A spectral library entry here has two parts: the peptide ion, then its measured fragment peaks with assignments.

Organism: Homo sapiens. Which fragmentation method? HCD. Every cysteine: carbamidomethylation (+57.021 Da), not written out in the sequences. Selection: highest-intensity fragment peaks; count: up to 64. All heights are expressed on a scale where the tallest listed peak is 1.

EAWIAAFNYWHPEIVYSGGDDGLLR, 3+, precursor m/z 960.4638
110.072: 0.05 (imm(H))
120.081: 0.05 (imm(F))
130.065: 0.07
132.081: 0.14
159.092: 1.00 (imm(W))
175.119: 0.10 (y1)
183.077: 0.06 (b2-18)
187.087: 0.34
201.087: 0.08 (b2)
227.103: 0.05 (int PE)
255.150: 0.08
258.124: 0.10 (int AW)
272.127: 0.06
272.176: 0.25 (int WI-28)
288.203: 0.06 (y2)
300.171: 0.08 (int WI)
324.144: 0.09 (int WH)
340.187: 0.05 (int PEI)
341.160: 0.08
342.143: 0.07
369.156: 0.46 (b3-18)
371.208: 0.11 (int AWI)
387.167: 0.62 (b3)
413.182: 0.06
442.245: 0.06 (int AWIA)
454.245: 0.18
455.243: 0.06
458.209: 0.08
458.309: 0.39 (y4)
472.256: 0.08 (a4)
482.240: 0.28 (b4-18)
500.251: 0.14 (b4)
526.268: 0.07
529.242: 0.07
529.347: 0.08
543.294: 0.08 (a5)
553.278: 0.22 (b5-18)
571.289: 0.13 (b5)
573.338: 0.23 (y5)
624.315: 0.08 (b6-18)
642.326: 0.10 (b6)
745.385: 0.07 (y7)
748.320: 0.09
786.485: 0.09
802.409: 0.17 (y8)
805.403: 0.14 (y15-18^2)
814.408: 0.12 (y15^2)
819.358: 0.11
873.519: 0.08
889.439: 0.20 (y9)
890.410: 0.17
891.403: 0.08
907.447: 0.07 (y16^2)
988.980: 0.07 (y17^2)
989.482: 0.10 (y17^2 iso1)
1046.005: 0.16 (y18^2)
1046.502: 0.23 (y18^2 iso1)
1052.502: 0.21 (y10)
1119.536: 0.30 (y19^2)
1151.568: 0.09 (y11)
1155.054: 0.36 (y20^2)
1190.576: 0.54 (y21^2)
1247.125: 0.14 (y22^2)
1490.752: 0.30 (y14)
Probability: 99%

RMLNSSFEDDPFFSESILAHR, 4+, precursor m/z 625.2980
120.081: 1.00 (imm(F))
129.102: 0.06
136.075: 0.19
175.118: 0.21 (y1)
207.111: 0.08
217.133: 0.14 (int PF-28)
218.058: 0.05
225.042: 0.14
239.094: 0.31
245.127: 0.20 (int PF)
277.117: 0.18 (int FE)
292.650: 0.08 (b5-18^2)
295.102: 0.07
299.062: 0.07
312.176: 0.19 (y2)
327.162: 0.19
369.120: 0.08
383.215: 0.24 (y3)
401.230: 0.15 (b3)
435.565: 0.07
496.299: 0.34 (y4)
515.274: 0.27 (b4)
530.281: 0.07 (y9^2)
574.307: 0.08 (a5)
584.291: 0.24 (b5-18)
602.306: 0.32 (b5)
609.382: 0.08 (y5)
632.316: 0.08
643.338: 0.06 (y11-18^2)
652.342: 0.68 (y11^2)
653.861: 0.15
661.344: 0.16 (a6)
671.328: 0.48 (b6-18)
675.342: 0.06
683.797: 0.07
689.336: 0.63 (b6)
696.405: 0.24 (y6)
709.857: 0.05 (y12^2)
710.352: 0.08 (y12^2 iso1)
741.700: 0.21
760.404: 0.07
767.380: 0.22 (y13^2)
767.867: 0.21
788.430: 0.19
795.930: 0.15
808.410: 0.07 (a7)
818.394: 0.06 (b7-18)
822.887: 0.08 (y14-18^2)
823.376: 0.06 (y14-17^2)
825.456: 0.15 (y7)
831.886: 0.24 (y14^2)
836.401: 0.30 (b7)
905.417: 0.15 (y15^2)
912.487: 0.55 (y8)
963.469: 0.15
963.952: 0.08
1012.997: 0.07
1059.556: 0.44 (y9)
1063.525: 0.05
1206.624: 0.11 (y10)
1304.688: 0.06
1772.505: 0.05
1840.280: 0.06
2205.270: 0.06
Probability: 99%

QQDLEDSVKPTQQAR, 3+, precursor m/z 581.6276
101.071: 0.13 (a1)
110.071: 0.15
129.066: 0.18
129.102: 0.95
130.086: 0.11
133.061: 0.12
136.076: 0.21
147.112: 0.14
155.081: 0.10
156.077: 0.11
173.129: 0.10
174.112: 0.18
175.119: 0.20 (y1)
185.165: 0.06
193.097: 0.05
201.123: 0.15 (int DL-28)
210.134: 0.14
212.103: 0.05
226.155: 0.30 (int KP)
229.117: 0.05 (int DL)
240.098: 0.27 (b2-17)
244.165: 0.11
249.097: 0.05
251.103: 0.28
266.147: 0.12
320.047: 0.06
337.030: 0.12
338.058: 0.05
338.095: 0.05
350.690: 0.15 (y6^2)
355.125: 0.29 (b3-17)
407.197: 0.15
410.196: 0.04
414.148: 0.10
414.736: 0.13 (y7^2)
431.709: 0.05
459.727: 0.05
468.208: 0.04 (b4-17)
507.788: 0.14 (y9^2)
513.216: 0.04
521.270: 0.09
565.302: 0.33 (y10^2)
569.953: 0.04
575.621: 0.55 (prec-18^3)
583.297: 0.04
603.316: 0.05 (y5)
620.813: 0.10 (y11-18^2)
623.323: 0.05
629.824: 0.31 (y11^2)
634.354: 0.05
686.363: 0.20 (y12^2)
693.331: 0.17
700.372: 1.00 (y6)
711.290: 0.11 (b6-18)
743.874: 0.30 (y13^2)
780.303: 0.04
798.321: 0.13 (b7-18)
824.889: 0.06
828.461: 0.15 (y7)
829.475: 0.05
879.378: 0.10
897.368: 0.05
898.385: 0.05 (b8-17)
918.463: 0.06
Probability: 99%

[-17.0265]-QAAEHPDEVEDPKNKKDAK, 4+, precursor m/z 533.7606
129.102: 0.63 (y1-18)
130.087: 0.10 (y1-17)
147.113: 0.18 (y1)
155.082: 0.51 (a2)
175.119: 0.25
183.077: 0.11 (b2)
213.087: 0.07 (int PD)
218.150: 0.45 (y2)
226.155: 0.11 (int PK)
227.066: 0.09
240.135: 0.08
255.145: 0.07
267.109: 0.11 (int EH)
272.172: 0.07
333.178: 0.10 (y3)
338.146: 0.14 (int AEH)
342.130: 0.07 (int PDE)
343.191: 0.08
416.256: 0.10 (y7^2)
442.204: 0.08
444.247: 0.07 (y4-17)
455.255: 0.12
455.778: 0.18 (y8-18^2)
464.782: 1.00 (y8^2)
485.247: 0.84
492.217: 0.08 (a5)
494.252: 0.15
501.218: 0.71
520.215: 0.16 (b5)
525.242: 0.09
584.299: 0.09
586.818: 0.13 (y10^2)
625.341: 0.16
650.656: 0.10 (y17^3)
652.359: 0.14
685.266: 0.13 (int PDEVED)
703.411: 0.17 (y6)
711.415: 0.13 (int PKNKKD)
732.294: 0.12 (b7)
795.373: 0.08
806.913: 0.26 (y14^2)
822.332: 0.07
853.426: 0.10
861.339: 0.32 (b8)
928.556: 0.09 (y8)
960.410: 0.08 (b9)
1022.409: 0.15
Probability: 99%